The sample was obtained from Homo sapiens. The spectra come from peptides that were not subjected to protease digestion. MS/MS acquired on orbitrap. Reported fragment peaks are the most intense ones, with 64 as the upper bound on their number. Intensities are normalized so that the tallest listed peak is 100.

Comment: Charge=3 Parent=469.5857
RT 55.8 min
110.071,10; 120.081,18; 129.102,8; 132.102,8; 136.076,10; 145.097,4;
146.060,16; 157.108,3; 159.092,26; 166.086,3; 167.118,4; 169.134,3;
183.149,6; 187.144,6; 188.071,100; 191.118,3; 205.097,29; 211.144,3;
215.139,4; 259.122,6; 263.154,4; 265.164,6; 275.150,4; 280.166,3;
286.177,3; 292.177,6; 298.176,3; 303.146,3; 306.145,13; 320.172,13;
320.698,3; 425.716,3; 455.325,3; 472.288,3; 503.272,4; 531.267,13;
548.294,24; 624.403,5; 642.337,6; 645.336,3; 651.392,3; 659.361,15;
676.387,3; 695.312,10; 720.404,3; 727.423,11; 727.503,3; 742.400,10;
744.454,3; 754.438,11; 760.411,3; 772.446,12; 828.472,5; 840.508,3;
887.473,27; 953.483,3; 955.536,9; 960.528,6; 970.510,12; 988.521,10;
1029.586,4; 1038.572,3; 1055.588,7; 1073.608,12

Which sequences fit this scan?
- RYPNKLDTITW | 0.99

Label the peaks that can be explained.
136.076 -> imm Y; 159.092 -> imm W; 205.097 -> y1; 292.177 -> a2; 303.146 -> b2-NH3; 306.145 -> y2; 320.172 -> b2; 503.272 -> a4; 531.267 -> b4; 642.337 -> b5-NH3; 659.361 -> b5; 744.454 -> a6; 754.438 -> b6-H2O; 772.446 -> b6; 887.473 -> b7; 960.528 -> a8; 970.510 -> b8-H2O; 988.521 -> b8

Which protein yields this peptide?
Lysophosphatidylcholine acyltransferase 1 (LPCAT1, Q8NF37), residues 237 to 247.